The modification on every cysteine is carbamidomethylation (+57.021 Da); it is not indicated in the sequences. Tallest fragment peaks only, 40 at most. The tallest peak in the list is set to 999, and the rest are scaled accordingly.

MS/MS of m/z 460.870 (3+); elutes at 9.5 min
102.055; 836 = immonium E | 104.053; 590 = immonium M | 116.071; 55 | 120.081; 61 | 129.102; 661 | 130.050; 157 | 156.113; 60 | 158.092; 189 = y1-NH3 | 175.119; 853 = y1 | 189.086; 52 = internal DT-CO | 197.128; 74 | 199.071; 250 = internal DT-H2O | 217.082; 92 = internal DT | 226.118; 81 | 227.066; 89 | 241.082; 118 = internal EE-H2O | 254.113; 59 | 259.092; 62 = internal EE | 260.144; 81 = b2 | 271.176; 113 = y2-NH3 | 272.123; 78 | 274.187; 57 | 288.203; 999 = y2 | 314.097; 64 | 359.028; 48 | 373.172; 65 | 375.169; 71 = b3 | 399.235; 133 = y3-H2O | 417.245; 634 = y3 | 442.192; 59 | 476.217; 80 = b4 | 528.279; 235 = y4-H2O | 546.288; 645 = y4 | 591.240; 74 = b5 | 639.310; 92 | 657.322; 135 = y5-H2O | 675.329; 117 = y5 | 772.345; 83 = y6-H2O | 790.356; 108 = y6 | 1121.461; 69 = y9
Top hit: MKDTDN[Deamidated]EEEIR (very strong)
Molecular formula: C54H89N15O25S
Calculated mass: 1379.5875 Da
Share of listed intensity explained: 79%
Backbone bonds with an ion: 9 of 10
Protein's organism: Homo sapiens
Observed mass: 1379.588 Da
Order not fixed by the main ion series: M1-K2

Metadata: Organism of origin: Homo sapiens. The sample: run type: fraction series; material: post-mortem brain tissue; clinical group: dementia; fraction: ERLIC fraction 13. Enzyme: trypsin. How were the ions fragmented? By HCD.